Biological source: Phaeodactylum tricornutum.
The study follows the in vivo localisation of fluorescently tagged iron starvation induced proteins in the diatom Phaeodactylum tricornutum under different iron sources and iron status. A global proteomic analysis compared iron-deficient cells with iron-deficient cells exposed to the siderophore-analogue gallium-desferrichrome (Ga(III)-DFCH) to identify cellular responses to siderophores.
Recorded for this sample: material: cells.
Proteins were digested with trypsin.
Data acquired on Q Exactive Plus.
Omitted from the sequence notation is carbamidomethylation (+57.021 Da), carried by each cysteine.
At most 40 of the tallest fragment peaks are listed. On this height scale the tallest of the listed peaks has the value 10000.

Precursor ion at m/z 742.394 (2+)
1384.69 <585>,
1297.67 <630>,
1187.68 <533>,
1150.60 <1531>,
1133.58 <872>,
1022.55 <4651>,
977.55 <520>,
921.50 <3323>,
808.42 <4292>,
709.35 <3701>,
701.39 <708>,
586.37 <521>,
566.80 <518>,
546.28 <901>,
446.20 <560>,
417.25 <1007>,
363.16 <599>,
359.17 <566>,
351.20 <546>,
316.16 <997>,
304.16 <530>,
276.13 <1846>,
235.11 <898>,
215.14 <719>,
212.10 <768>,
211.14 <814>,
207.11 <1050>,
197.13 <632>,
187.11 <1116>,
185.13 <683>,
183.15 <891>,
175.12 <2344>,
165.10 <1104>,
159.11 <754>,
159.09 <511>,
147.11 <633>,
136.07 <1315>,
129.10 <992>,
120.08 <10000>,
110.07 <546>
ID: VSFQTLVYELER
Confidence in the match: 99%
Mods: none; Explained intensity: 79%; Backbone bonds with an ion: 10 of 11; Source protein: Letm1 RBD domain-containing protein (PHATRDRAFT_47193, B7G2T6); Organism: Phaeodactylum tricornutum; Order taken from the database: V1-S2
Peak labels: 120.08 = immonium F, 136.07 = immonium Y, 159.11 = a2, 175.12 = y1, 187.11 = b2, 197.13 = internal TL-H2O, 207.11 = internal SF-CO, 215.14 = internal TL, 235.11 = internal SF, 276.13 = internal FQ, 304.16 = y2, 316.16 = b3-H2O, 363.16 = internal SFQ, 417.25 = y3, 546.28 = y4, 566.80 = y9-H2O 2+, 709.35 = y5, 808.42 = y6, 921.50 = y7, 1022.55 = y8, 1133.58 = y9-NH3, 1150.60 = y9, 1297.67 = y10